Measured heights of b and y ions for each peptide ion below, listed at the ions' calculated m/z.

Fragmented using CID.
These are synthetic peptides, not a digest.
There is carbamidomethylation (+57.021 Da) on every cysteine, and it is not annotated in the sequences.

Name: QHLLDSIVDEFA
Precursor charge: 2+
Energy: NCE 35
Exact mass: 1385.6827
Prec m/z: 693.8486
              Peak                 mz relative abundance         assignment
                 1            237.123                240                 y2
                 2            347.680                 50               b6^2
                 3            366.166                 90                 y3
                 4            379.209                 30                 b3
                 5            453.756                 30               b8^2
                 6            481.193                130                 y4
                 7            492.293                 70                 b4
                 8            511.269                170               b9^2
                 9            575.791                370              b10^2
                10            580.261                200                 y5
                11            607.320                160                 b5
                12            629.819                 20              y11^2
                13            649.325                999              b11^2
                14            780.377                 60                 y7
                15            807.436                370                 b7
                16            895.404                 30                 y8
                17            906.504                849                 b8
                18           1008.488                 30                 y9
                19           1021.531                260                 b9
                20           1150.574                769                b10
//

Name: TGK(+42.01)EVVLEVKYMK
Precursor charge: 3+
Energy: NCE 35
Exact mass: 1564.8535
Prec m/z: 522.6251
              Peak                 mz relative abundance         assignment
                 1            221.112                 30               y3^2
                 2            229.616                 40               b4^2
                 3            278.153                 70                 y2
                 4            279.150                 20               b5^2
                 5            285.159                 40               y4^2
                 6            328.684                 40               b6^2
                 7            329.182                 60                 b3
                 8            334.694                190               y5^2
                 9            385.226                170               b7^2
                10            399.215                130               y6^2
                11            441.217                440                 y3
                12            449.748                130               b8^2
                13            455.757                999               y7^2
                14            458.225                210                 b4
                15            499.282                110               b9^2
                16            505.291                839               y8^2
                17            554.825                480               y9^2
                18            557.293                539                 b5
                19            563.329                 60              b10^2
                20            569.312                350                 y4
                21            619.347                200              y10^2
                22            644.861                290              b11^2
                23            656.361                769                 b6
                24            668.380                529                 y5
                25            704.399                330              y11^2
                26            710.381                180              b12^2
                27            732.910                 20              y12^2
                28            769.445                210                 b7
                29            797.423                629                 y6
                30            898.488                280                 b8
                31            910.507                519                 y7
                32            997.556                110                 b9
                33           1009.575                 70                 y8
                34           1108.643                 40                 y9
                35           1125.651                 60                b10
//

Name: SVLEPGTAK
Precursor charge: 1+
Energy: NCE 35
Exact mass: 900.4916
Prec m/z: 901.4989
              Peak                 mz relative abundance         assignment
                 1            319.198                 20                 y3
                 2            376.219                 20                 y4
                 3            429.234                 20                 b4
                 4            473.272                999                 y5
                 5            602.314                 80                 y6
                 6            684.356                 40                 b7
                 7            715.398                120                 y7
                 8            755.393                 90                 b8
//

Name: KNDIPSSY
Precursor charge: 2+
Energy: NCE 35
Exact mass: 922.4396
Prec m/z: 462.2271
              Peak                 mz relative abundance         assignment
                 1            182.081                 80                 y1
                 2            243.145                 20                 b2
                 3            269.113                 50                 y2
                 4            356.145                 20                 y3
                 5            453.198                999                 y4
                 6            471.256                549                 b4
                 7            568.309                 20                 b5
                 8            655.341                 70                 b6
                 9            742.373                160                 b7
//

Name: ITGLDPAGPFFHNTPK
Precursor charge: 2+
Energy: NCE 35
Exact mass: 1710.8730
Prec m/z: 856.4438
              Peak                 mz relative abundance         assignment
                 1            244.166                 20                 y2
                 2            272.160                 20                 b3
                 3            345.213                 20                 y3
                 4            385.245                 10                 b4
                 5            459.256                 30                 y4
                 6            494.256                 20               y8^2
                 7            500.271                210                 b5
                 8            522.767                 40               y9^2
                 9            558.285                 20              y10^2
                10            596.315                 80                 y5
                11            597.324                 50                 b6
                12            606.812                420              y11^2
                13            627.319                 10              b12^2
                14            664.325                100              y12^2
                15            668.361                 70                 b7
                16            720.867                 40              y13^2
                17            725.383                 80                 b8
                18            734.865                 20              b14^2
                19            743.383                 60                 y6
                20            749.378                120              y14^2
                21            783.391                 30              b15^2
                22            799.902                130              y15^2
                23            890.452                 10                 y7
                24            969.504                 60                b10
                25            987.505                150                 y8
                26           1044.526                180                 y9
                27           1115.563                 50                y10
                28           1116.572                120                b11
                29           1212.616                999                y11
                30           1253.631                 40                b12
                31           1327.643                130                y12
                32           1367.674                 30                b13
                33           1468.722                 80                b14
                34           1497.749                 10                y14
//